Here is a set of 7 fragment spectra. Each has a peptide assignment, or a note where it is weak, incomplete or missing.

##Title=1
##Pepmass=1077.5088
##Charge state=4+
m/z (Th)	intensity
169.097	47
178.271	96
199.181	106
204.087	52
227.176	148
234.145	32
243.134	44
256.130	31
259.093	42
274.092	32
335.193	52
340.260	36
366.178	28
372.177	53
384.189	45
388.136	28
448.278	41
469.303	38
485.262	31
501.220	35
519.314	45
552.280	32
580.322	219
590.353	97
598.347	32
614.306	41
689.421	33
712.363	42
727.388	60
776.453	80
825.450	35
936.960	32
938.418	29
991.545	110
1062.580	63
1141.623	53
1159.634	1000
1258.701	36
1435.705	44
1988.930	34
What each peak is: none
Peptide call: no reliable match
Precursor neutral mass: 4306.006 Da

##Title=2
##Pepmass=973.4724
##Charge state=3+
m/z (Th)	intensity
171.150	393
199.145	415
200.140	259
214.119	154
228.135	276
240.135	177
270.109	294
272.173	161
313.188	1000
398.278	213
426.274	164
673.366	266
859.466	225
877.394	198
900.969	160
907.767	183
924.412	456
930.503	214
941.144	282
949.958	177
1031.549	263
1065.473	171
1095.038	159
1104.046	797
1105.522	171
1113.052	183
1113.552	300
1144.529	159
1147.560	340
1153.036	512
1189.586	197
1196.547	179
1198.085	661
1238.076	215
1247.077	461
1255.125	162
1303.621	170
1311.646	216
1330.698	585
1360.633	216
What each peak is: none
Peptide call: unknown
Precursor neutral mass: 2917.395 Da

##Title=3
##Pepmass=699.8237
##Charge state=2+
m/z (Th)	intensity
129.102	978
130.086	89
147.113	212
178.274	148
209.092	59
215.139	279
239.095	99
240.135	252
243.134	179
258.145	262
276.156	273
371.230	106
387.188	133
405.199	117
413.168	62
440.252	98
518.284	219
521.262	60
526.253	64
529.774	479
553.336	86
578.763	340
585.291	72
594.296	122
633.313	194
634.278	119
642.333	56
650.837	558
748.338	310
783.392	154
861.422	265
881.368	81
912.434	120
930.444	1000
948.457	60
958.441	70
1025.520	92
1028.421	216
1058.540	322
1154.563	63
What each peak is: none
Peptide call: none found
Precursor neutral mass: 1397.633 Da

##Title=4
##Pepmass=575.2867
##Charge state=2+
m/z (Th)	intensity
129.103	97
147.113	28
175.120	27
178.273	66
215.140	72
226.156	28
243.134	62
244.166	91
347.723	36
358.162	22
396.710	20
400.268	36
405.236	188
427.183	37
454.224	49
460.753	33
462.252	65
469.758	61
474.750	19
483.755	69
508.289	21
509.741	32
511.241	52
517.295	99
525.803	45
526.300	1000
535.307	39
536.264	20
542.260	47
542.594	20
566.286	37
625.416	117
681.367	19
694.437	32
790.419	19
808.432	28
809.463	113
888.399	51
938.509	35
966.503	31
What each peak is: none
Peptide call: no confident match
Precursor neutral mass: 1148.559 Da

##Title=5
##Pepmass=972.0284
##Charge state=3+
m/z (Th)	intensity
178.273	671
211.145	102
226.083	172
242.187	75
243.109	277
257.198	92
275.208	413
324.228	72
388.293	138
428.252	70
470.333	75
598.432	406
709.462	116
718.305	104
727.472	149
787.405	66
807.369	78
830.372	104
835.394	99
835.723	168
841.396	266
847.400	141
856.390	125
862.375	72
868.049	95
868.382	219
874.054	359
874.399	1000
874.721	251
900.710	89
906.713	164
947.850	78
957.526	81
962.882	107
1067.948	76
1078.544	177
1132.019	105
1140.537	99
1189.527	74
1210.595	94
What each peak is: none
Peptide call: no confident match
Precursor neutral mass: 2913.063 Da

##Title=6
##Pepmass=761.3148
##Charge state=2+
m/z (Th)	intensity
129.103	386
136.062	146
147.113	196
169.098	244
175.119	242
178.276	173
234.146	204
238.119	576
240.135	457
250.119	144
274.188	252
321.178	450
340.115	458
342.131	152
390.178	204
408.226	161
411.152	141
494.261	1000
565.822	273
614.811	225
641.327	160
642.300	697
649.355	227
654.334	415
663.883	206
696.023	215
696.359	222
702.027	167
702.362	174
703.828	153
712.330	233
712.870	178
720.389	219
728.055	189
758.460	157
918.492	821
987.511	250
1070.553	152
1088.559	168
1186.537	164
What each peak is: 494.261 -> y(10)-H3PO4²⁺; 918.492 -> y(9); 642.300 -> y(12)²⁺; 238.119 -> b(3)-H3PO4; 321.178 -> y(3); 129.103 -> y(1)-H2O; 987.511 -> y(10)-H3PO4; 169.098 -> AP internal; 712.330 -> precursor-H3PO4²⁺; 649.355 -> y(6); 720.389 -> y(7); 234.146 -> y(2); 147.113 -> y(1); 1088.559 -> y(11)-H3PO4; 1186.537 -> y(11)
Peptide call: S(ph)APTS(ph)PTATNISSK [almost certain]
Chemical formula: C56H98N16O29P2
Backbone bonds with an ion: 8 of 13
Precursor neutral mass: 1520.615 Da
Residues the ladder does not order: S1-A2, T4-S5, P6-T7, T9-I11

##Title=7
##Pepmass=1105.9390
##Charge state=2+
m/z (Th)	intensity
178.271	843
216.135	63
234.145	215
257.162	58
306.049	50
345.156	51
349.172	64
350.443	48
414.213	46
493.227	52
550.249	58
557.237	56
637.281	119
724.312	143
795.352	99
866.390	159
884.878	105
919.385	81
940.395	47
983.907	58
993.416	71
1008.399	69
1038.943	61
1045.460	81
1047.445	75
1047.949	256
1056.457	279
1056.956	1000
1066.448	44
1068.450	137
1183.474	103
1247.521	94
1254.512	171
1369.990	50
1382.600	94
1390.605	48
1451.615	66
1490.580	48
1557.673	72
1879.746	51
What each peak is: 1056.956 -> precursor-H3PO4²⁺; 234.145 -> y(2); 1254.512 -> y(14); 866.390 -> y(10); 724.312 -> y(8); 1068.450 -> y(12); 637.281 -> y(7); 884.878 -> y(19)²⁺; 1183.474 -> y(13); 795.352 -> y(9); 1382.600 -> y(15); 1247.521 -> b(13)-H3PO4; 919.385 -> y(20)-H3PO4²⁺; 1045.460 -> b(11)-H3PO4; 1451.615 -> y(16)-H2O; 349.172 -> y(3); 216.135 -> y(2)-H2O; 983.907 -> b(22)-H3PO4²⁺; 550.249 -> y(6); 557.237 -> b(6)-H3PO4; 493.227 -> y(5); 345.156 -> b(4)-H3PO4; 1879.746 -> b(21)-H3PO4; 940.395 -> b(21)-H3PO4²⁺
Peptide call: AGFS(ph)PDSSKADSDAASSGGSDSK [almost certain]
Chemical formula: C84H132N25O43P
Backbone bonds with an ion: 13 of 22
Precursor neutral mass: 2209.863 Da
Residues the ladder does not order: A1-S4, P5-S8, S12-D13, G19-S20, S22-K23

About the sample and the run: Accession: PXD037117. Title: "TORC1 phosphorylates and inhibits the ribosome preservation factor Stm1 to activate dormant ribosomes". Organisms in this study: Saccharomyces cerevisiae and Homo sapiens. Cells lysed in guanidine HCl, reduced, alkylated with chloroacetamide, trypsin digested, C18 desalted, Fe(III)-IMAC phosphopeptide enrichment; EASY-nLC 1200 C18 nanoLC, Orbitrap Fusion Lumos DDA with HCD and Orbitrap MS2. The measurements were made on Orbitrap Fusion Lumos.